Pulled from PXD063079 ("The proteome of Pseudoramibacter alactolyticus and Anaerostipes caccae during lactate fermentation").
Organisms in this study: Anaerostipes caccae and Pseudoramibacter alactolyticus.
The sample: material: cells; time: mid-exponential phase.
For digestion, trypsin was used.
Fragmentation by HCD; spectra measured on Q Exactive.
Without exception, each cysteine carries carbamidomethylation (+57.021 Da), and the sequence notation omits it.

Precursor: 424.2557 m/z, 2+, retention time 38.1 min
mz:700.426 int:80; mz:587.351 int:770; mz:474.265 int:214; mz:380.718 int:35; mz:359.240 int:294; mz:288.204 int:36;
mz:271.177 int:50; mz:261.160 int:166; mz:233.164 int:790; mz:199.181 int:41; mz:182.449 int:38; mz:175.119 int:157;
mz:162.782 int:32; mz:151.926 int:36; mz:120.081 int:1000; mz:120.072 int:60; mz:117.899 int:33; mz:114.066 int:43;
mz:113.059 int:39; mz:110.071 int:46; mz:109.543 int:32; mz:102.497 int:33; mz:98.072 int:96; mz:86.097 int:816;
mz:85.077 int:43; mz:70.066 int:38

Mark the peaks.
y1 (175.119), y2 (288.204), y3 (359.240), y4 (474.265), y5 (587.351), y6 (700.426), b2 (261.160), y2-NH3 (271.177), a2 (233.164), Imm-L/I (86.097), Imm-F (120.081)

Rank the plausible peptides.
FIIDALR (99%)

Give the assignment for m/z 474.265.
The peak at m/z 474.265 comes from y4, that is, the last 4 residues (DALR), charge 1+.

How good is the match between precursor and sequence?
Referenced to the computed m/z of 424.2554, the error is +0.6 ppm.

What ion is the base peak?
Identity of m/z 120.081: Imm-F - the immonium ion of phenylalanine.

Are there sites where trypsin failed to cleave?
The peptide contains none.